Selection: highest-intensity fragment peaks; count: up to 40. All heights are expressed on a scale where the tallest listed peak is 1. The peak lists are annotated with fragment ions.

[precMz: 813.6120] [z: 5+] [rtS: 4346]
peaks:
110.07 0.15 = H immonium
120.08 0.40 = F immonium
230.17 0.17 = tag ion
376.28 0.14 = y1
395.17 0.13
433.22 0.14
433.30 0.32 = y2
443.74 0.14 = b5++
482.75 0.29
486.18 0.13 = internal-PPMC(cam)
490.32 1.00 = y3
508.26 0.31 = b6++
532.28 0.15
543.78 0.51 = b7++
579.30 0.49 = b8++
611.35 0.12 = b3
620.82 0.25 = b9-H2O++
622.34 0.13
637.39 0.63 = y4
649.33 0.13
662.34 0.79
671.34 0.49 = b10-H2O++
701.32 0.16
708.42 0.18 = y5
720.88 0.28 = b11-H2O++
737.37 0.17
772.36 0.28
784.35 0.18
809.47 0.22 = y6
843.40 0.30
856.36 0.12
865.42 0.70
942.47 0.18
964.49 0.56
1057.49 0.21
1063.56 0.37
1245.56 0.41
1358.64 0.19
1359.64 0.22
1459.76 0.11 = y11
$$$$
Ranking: {"(tmt)-MLHFQEAATTVPPMC(cam)LLPNSHYEQVMTAFGGK(tmt)": "90%"}
PTMs: a TMT 6/10/11-plex tag on the N-terminus, carbamidomethylation on C15 and a TMT 6/10/11-plex tag on K32
Molecular formula: C176[13C]8H285N43[15N]2O50S4
Calculated mass: 4063.0234 Da
Error: +0.1 ppm
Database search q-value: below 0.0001
Protein match: 2-hydroxyacyl-CoA lyase 1 (Hacl1, Q9QXE0)
Residues: 500-531
Organism: Mus musculus
Measured neutral mass: 4063.024 Da

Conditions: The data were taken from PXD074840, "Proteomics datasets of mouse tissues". The sample derives from Mus musculus. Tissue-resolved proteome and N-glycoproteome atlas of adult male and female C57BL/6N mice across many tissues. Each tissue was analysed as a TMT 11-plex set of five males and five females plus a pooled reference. The sample: strain: C57BL/6N; sex: male and female mixed in TMT set. Digested with trypsin. These are HCD spectra acquired on Orbitrap Exploris 240.